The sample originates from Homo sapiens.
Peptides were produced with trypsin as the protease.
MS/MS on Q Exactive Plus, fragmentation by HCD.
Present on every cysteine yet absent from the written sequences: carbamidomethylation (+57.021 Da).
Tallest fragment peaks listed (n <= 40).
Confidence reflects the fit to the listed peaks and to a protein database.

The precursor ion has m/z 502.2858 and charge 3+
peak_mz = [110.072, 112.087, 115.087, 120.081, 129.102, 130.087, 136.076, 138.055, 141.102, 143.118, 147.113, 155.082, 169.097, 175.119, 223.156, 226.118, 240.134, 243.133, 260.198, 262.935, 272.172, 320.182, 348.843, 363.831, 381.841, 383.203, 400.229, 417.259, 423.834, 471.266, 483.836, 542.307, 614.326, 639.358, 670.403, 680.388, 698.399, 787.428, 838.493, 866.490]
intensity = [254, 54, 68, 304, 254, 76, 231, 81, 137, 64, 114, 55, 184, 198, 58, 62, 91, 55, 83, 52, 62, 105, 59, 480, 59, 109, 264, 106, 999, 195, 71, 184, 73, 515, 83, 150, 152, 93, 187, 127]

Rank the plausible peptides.
- LFRPPSPAPAAPGAR - 0.99

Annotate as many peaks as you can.
175.119 [y1 +R]; 400.229 [y4 +PGA]; 471.266 [y5 +A]; 542.307 [y6 +A]; 639.358 [y7 +P]; 320.182 [y7(2+)]; 417.259 [b3 +LFR]; 698.399 [b6 +PPS]; 866.490 [b8 +PA]; 383.203 [y4-NH3]; 614.326 [y13-NH3(2+)]; 680.388 [b6-H2O]; 670.403 [a6]; 838.493 [a8]; 226.118 [internal-APG]; 240.134 [internal-APA]; 112.087 [Imm-R-NH3]; 120.081 [Imm-F]

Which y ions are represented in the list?
y1, y4, y5, y6 and y7.